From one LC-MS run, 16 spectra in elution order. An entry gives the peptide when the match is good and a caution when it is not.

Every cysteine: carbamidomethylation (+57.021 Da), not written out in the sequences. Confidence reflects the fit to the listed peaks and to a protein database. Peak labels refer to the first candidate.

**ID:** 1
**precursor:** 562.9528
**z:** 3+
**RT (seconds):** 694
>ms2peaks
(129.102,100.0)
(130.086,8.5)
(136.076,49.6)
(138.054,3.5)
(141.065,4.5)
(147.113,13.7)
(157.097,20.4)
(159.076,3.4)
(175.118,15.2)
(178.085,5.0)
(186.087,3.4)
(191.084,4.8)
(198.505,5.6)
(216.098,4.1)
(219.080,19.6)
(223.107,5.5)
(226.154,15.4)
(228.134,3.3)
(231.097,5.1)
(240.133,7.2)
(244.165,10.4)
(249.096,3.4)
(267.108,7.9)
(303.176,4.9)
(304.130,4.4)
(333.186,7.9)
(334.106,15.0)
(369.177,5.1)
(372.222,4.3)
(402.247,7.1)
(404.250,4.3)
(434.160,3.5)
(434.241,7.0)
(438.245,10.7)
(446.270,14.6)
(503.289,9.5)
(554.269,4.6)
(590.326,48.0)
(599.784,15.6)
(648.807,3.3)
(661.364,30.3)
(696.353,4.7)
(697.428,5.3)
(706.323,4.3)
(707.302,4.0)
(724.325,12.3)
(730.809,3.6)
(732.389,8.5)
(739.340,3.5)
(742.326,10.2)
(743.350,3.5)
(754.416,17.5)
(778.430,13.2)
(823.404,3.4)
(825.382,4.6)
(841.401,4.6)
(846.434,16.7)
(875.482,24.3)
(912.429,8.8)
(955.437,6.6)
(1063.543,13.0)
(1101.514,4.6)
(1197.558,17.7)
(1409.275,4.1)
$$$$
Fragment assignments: none made
Possible sequences: none found
Seems to contain ions of: GVM[+15.9949]ADPSTSEYEKEK (3+, m/z 562.92): 147.11 -> y1+, 157.10 -> b2+, 304.13 -> b3+, 404.25 -> y3+, 696.35 -> y5+, 912.43 -> y7+, 1197.56 -> y10+

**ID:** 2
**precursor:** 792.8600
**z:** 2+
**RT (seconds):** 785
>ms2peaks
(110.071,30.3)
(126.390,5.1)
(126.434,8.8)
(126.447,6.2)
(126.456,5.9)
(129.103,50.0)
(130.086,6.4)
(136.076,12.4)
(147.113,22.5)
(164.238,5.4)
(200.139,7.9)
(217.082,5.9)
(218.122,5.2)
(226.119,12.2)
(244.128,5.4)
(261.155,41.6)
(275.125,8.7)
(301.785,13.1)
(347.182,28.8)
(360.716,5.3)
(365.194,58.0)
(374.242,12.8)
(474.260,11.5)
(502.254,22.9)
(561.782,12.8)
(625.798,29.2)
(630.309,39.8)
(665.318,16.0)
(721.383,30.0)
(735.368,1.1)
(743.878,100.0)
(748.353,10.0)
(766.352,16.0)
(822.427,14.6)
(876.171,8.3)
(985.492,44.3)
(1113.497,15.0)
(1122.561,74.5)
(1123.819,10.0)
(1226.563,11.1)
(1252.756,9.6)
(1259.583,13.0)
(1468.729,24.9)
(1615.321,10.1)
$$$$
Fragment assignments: none made
Possible sequences: none found

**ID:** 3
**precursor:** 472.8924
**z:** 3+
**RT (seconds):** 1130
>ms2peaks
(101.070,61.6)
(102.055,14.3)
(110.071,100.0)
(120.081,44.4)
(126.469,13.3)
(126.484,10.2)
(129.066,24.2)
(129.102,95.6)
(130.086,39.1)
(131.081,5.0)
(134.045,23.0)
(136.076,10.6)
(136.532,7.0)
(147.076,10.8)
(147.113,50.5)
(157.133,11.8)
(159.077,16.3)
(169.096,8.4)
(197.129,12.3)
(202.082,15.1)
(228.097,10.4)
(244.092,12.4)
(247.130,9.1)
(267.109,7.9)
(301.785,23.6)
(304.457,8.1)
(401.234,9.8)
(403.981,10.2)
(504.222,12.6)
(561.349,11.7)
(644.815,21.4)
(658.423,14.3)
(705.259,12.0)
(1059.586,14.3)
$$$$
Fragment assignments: none made
Possible sequences: no reliable match

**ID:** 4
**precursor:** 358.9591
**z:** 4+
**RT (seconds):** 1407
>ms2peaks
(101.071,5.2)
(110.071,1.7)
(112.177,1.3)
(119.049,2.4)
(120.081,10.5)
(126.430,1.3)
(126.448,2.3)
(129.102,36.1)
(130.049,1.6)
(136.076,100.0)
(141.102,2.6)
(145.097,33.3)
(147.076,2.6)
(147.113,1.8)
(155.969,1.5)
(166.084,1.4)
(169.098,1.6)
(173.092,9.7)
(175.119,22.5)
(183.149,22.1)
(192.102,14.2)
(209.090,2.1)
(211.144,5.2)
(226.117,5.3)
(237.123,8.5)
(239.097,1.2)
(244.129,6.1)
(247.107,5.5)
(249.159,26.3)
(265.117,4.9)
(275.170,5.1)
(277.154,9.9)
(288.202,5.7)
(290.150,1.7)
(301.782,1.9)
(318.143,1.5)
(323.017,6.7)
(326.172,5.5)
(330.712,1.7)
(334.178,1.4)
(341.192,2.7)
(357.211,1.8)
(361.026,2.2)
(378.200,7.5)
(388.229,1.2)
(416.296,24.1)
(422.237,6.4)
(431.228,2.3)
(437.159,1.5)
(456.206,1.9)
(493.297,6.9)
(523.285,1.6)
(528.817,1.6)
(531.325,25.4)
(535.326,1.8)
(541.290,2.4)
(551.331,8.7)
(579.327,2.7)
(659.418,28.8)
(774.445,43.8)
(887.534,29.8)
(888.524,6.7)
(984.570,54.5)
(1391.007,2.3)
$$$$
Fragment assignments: none made
Possible sequences: no confident match

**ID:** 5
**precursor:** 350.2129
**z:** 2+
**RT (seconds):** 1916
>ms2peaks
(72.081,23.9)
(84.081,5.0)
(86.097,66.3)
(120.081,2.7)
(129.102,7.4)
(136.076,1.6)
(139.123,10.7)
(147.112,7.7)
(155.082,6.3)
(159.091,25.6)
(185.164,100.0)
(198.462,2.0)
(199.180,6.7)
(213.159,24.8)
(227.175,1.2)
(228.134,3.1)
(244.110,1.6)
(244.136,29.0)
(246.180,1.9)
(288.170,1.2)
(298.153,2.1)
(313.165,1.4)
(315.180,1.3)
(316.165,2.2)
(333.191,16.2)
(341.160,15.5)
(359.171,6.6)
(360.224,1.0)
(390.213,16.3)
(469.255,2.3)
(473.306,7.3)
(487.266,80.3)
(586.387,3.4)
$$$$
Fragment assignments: 333.19 -> y3+ +TGR, 390.21 -> y4+ +G, 487.27 -> y5+ +P, 244.14 -> y5++, 213.16 -> b2+ +VI, 315.18 -> y3-H2O+, 316.17 -> y3-NH3+, 469.26 -> y5-H2O+, 185.16 -> a2+, 155.08 -> PG internal, 72.08 -> imm V, 86.10 -> imm L/I
Possible sequences:
1. VIPGTGR [25%]
2. none of these [75%]

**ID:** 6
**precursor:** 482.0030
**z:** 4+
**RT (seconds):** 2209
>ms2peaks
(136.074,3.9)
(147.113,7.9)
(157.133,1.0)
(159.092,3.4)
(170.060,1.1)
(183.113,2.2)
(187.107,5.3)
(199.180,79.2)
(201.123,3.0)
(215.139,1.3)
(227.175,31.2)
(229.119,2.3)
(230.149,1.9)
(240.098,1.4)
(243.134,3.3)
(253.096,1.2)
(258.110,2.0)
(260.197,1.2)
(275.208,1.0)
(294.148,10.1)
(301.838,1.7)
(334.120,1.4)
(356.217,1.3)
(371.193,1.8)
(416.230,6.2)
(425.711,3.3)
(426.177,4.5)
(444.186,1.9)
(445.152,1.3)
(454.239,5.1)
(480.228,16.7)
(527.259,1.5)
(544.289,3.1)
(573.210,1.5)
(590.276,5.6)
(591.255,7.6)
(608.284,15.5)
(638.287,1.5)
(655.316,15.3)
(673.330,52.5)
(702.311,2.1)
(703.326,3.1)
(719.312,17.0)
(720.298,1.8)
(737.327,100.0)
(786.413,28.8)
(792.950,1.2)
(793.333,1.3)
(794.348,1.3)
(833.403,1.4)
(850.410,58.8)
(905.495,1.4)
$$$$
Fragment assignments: none made
Possible sequences: no confident match

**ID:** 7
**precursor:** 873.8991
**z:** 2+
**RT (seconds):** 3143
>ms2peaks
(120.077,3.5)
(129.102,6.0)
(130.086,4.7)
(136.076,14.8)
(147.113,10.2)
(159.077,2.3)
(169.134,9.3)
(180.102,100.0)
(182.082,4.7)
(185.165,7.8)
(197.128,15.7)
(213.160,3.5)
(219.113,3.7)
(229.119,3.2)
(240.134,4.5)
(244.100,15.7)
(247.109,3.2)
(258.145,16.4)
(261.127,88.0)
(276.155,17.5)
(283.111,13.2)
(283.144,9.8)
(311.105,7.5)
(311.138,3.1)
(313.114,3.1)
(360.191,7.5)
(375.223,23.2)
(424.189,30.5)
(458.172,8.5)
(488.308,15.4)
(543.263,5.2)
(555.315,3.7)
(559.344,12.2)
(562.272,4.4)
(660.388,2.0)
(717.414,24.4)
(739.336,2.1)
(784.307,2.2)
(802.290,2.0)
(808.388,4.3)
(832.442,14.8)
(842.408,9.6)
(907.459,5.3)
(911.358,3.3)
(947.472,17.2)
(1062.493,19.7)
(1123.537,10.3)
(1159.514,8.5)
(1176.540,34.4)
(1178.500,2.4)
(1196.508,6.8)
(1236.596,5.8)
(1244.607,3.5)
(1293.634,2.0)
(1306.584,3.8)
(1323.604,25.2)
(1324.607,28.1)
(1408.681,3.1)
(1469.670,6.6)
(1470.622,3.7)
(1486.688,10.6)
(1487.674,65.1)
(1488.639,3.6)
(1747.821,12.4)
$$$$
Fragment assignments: 147.11 -> y1+ +K, 375.22 -> y3+ +ID, 911.36 -> y7+, 1323.60 -> y10+ +IWI, 424.19 -> b3+ +FEF, 129.10 -> y1-H2O+, 130.09 -> y1-NH3+, 1306.58 -> y10-NH3+, 1324.61 -> y10+ 13C
Possible sequences:
1. FEFIWIDTCCIDK [35%]
2. none of these [65%]

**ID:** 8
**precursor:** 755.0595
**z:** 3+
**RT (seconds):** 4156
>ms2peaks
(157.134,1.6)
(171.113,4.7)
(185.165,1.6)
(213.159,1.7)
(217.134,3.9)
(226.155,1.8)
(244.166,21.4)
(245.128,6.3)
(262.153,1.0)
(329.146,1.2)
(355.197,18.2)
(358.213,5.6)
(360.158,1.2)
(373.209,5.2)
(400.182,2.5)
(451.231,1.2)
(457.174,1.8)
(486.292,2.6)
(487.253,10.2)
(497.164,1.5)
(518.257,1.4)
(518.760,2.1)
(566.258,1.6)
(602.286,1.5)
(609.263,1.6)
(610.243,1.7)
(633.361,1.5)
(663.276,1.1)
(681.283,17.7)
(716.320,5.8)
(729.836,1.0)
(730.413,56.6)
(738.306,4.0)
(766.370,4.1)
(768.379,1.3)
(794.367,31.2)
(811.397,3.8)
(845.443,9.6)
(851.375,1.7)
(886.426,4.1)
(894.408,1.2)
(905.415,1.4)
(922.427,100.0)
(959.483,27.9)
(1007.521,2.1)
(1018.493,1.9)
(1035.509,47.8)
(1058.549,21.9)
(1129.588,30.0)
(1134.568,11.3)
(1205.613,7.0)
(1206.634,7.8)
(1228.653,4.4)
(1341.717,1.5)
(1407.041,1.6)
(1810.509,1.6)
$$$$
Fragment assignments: none made
Possible sequences: none found

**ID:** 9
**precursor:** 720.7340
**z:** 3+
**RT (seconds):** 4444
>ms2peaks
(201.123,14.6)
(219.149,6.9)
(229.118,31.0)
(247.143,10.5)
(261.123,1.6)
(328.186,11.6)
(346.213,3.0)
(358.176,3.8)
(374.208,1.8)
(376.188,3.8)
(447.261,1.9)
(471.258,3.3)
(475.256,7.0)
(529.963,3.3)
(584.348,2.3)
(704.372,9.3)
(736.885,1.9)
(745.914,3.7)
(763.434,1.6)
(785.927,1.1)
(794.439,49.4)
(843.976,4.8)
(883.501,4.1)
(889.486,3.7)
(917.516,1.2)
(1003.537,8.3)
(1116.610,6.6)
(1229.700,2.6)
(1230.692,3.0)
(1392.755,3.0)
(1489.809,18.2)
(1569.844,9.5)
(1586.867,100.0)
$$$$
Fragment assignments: none made
Possible sequences: unidentified

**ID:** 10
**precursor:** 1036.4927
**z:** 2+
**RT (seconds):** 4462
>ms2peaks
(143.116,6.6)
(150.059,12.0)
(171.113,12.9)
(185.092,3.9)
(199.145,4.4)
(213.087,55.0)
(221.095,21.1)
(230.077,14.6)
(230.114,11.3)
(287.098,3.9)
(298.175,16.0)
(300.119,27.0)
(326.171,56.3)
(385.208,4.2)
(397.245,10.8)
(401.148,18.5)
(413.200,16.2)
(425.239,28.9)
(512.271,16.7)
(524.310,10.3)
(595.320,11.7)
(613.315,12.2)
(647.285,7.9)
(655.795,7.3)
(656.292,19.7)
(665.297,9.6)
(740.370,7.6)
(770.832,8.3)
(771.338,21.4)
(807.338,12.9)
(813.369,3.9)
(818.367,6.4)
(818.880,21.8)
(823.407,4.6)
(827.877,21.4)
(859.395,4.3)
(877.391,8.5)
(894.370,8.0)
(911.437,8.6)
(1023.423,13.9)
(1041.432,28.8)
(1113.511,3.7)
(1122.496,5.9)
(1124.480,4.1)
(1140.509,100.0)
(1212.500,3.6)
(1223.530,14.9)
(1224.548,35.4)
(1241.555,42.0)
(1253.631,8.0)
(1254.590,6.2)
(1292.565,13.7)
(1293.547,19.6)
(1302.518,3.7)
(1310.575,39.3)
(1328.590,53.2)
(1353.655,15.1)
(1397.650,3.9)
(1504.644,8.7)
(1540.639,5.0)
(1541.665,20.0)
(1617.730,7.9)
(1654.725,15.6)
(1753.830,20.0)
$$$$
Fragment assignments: none made
Possible sequences: no reliable match

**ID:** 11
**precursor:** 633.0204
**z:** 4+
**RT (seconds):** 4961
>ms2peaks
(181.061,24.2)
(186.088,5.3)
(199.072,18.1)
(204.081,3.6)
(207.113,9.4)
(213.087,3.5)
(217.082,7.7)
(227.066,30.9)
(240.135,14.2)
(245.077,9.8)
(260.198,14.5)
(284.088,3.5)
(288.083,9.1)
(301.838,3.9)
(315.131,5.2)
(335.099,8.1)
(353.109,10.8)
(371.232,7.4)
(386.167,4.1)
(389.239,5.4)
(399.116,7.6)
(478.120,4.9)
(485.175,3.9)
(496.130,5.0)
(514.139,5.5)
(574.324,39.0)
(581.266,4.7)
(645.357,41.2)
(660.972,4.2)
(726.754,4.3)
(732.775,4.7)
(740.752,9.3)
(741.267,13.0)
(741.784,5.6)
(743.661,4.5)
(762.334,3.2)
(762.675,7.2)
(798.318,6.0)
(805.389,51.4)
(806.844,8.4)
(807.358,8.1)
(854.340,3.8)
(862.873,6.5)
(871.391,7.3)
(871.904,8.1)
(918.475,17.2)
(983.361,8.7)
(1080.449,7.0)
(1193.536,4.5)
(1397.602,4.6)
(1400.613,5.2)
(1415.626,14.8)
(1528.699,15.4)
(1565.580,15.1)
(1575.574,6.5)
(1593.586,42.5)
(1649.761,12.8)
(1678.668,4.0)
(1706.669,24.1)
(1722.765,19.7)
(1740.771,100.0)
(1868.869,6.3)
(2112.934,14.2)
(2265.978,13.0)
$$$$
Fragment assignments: none made
Possible sequences: no reliable match

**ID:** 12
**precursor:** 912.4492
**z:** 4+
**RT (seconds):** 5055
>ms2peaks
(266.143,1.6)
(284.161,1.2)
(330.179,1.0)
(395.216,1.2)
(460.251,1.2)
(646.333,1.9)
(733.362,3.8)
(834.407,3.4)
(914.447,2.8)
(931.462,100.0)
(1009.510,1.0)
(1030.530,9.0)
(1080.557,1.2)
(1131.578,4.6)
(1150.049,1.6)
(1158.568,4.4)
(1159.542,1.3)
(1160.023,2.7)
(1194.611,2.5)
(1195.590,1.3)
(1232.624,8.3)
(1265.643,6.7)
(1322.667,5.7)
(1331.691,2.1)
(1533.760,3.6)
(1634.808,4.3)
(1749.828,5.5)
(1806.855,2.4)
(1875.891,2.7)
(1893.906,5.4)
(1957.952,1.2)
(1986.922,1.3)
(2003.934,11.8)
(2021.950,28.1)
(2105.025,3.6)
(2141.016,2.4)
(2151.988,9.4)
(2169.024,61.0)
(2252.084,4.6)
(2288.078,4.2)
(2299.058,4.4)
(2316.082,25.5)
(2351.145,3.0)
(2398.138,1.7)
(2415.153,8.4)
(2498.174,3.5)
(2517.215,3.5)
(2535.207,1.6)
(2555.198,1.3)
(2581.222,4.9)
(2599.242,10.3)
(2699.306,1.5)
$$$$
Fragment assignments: none made
Possible sequences: no peptide assigned

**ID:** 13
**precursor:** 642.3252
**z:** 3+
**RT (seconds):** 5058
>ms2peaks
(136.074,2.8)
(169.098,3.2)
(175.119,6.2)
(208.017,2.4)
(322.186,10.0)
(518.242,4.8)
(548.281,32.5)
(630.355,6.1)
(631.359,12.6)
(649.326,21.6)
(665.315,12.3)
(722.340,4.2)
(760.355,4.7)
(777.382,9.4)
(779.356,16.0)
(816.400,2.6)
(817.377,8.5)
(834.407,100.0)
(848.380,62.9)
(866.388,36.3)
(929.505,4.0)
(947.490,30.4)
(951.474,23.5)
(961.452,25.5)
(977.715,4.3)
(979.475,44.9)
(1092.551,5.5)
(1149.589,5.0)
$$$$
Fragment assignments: none made
Possible sequences: not identified

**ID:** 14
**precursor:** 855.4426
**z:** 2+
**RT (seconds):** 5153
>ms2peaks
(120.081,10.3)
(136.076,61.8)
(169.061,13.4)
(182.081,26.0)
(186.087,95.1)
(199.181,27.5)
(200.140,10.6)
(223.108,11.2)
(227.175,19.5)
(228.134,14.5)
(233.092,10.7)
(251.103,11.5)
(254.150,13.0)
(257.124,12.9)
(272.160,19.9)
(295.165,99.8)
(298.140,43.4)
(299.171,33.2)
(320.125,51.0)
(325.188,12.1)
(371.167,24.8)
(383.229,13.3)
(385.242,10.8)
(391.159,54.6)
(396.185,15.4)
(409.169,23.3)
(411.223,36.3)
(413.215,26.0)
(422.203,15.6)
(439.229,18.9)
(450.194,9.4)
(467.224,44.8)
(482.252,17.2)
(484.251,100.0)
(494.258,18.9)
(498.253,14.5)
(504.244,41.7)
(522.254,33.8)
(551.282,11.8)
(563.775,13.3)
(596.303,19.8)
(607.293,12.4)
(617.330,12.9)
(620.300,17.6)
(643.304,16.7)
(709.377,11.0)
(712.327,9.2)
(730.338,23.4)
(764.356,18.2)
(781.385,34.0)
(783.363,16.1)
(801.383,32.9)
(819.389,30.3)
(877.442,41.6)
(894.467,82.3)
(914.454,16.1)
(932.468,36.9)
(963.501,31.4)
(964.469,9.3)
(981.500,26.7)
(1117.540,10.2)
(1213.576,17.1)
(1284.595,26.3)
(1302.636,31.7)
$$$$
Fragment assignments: none made
Possible sequences: no confident match

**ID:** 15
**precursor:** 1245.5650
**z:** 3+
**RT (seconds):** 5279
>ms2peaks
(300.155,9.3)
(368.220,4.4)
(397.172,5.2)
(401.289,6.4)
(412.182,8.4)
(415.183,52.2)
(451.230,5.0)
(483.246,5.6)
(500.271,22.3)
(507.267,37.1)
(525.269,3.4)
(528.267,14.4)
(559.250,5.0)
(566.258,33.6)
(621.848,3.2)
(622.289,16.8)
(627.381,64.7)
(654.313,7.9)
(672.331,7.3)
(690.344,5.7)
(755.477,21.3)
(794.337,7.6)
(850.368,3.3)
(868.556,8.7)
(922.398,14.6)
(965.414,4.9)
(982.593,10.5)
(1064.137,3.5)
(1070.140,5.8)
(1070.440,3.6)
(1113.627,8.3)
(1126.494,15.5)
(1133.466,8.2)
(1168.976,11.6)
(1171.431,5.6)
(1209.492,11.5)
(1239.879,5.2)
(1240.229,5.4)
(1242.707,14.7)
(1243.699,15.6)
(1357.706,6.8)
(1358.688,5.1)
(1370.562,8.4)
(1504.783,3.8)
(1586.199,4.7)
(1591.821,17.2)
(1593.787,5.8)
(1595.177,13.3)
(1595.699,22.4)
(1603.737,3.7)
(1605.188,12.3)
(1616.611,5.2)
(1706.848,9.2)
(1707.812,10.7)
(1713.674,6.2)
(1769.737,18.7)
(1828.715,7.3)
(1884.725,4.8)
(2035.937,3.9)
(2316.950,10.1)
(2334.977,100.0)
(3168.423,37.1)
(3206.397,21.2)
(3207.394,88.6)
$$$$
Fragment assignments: none made
Possible sequences: not identified

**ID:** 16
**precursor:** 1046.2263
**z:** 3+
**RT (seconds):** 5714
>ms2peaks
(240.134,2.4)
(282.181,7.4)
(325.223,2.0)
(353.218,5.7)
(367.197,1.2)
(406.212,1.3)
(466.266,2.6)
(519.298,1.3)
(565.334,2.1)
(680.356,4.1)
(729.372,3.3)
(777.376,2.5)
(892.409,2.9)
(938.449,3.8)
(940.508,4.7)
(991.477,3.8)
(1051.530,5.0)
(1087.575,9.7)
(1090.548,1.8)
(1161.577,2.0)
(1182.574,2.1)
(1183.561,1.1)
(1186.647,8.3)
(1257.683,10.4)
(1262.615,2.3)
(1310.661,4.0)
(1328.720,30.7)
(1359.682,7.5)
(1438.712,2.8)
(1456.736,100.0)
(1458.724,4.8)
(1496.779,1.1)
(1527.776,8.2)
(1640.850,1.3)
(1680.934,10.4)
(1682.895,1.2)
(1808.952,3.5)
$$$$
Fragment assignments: none made
Possible sequences: unidentified
Seems to contain ions of: KLVGNNALEFVAAPALAPPTAVVDEELMQK (3+, m/z 1045.90): 406.21 -> y3+, 519.30 -> y4+, 777.38 -> y6+, 892.41 -> y7+, 991.48 -> y8+, 1090.55 -> y9+, 1161.58 -> y10+, 1359.68 -> y12+, 1456.74 -> y13+, 1527.78 -> y14+, 1640.85 -> y15+, 1808.95 -> y17+

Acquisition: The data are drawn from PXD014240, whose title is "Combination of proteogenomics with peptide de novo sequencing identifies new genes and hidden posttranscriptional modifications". Species sampled: Sordaria macrospora. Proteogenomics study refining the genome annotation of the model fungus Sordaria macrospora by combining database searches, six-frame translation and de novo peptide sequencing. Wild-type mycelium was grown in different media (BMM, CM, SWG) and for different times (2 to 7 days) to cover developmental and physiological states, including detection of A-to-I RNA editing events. Conditions of this sample: strain: R19027 (wild type); genotype: wild type; genome: PRJNA391581; material: mycelium; time: 7 days; medium: BMM liquid medium; method: trypsin digestion, pH 8. The protein sample was treated with trypsin for digestion.